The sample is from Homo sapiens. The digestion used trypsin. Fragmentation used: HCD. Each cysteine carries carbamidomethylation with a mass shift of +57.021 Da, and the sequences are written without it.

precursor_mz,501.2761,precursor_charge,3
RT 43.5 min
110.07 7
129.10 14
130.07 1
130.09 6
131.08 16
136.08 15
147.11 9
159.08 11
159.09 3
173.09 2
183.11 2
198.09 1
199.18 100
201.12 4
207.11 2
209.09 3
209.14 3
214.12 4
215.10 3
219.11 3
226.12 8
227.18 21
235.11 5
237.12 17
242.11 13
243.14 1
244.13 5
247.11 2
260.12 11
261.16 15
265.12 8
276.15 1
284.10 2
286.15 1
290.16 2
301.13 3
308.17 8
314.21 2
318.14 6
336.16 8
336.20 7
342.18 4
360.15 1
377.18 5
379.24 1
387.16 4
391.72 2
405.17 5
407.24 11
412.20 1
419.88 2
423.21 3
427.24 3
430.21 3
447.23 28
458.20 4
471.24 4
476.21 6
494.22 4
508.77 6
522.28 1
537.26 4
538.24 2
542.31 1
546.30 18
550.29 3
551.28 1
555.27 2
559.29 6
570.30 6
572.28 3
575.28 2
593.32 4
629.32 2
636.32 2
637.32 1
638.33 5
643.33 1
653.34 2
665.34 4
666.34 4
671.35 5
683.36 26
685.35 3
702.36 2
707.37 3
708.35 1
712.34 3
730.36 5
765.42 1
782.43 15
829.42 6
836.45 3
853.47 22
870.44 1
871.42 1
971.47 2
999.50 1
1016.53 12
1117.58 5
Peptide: LLSATYAVHVWNK, 0.99
Modifications: none
Chemical formula: C71H108N18O18
Calculated mass: 1500.8089 Da
Mass error: -1.6 ppm
Share of listed intensity explained: 79%
Protein: Lactosylceramide 4-alpha-galactosyltransferase (A4GALT, Q9NPC4)
Residues: 307-319
Taxon: Homo sapiens
Measured neutral mass: 1500.806 Da
Residues the ladder does not order: none
Marked peaks: a2 199.18, y3 447.23, y5 683.36, y7 853.47, b2 227.18, y4 546.30, TY-CO internal 237.12, y2²⁺ 131.08, y2 261.16, y6 782.43, imm(Y) 136.08, y1-H2O 129.10, SAT-H2O internal 242.11, y8 1016.53, SA internal 159.08, SAT internal 260.12, AVHV internal 407.24, y1 147.11, TY internal 265.12, AVH internal 308.17, ATY internal 336.16, VHV internal 336.20, imm(H) 110.07, y8²⁺ 508.77, y1-NH3 130.09, y9²⁺ 559.29, ATY-H2O internal 318.14, y2-NH3 244.13, y11²⁺ 638.33, y9 1117.58, YA internal 235.11, y5²⁺ 342.18, y5-NH3 666.34, HVWN internal 537.26, LS internal 201.12, YAVH internal 471.24, WN internal 301.13, HVW internal 423.21, y9-H2O²⁺ 550.29, imm(W) 159.09, y3-NH3 430.21, y7²⁺ 427.24, LS-H2O internal 183.11, YA-CO internal 207.11, TY-H2O internal 247.11, AT internal 173.09, y11-H2O²⁺ 629.32, b3 314.21, y6²⁺ 391.72, y2-H2O 243.14, VHVW internal 522.28, VW internal 286.15, y8-NH3 999.50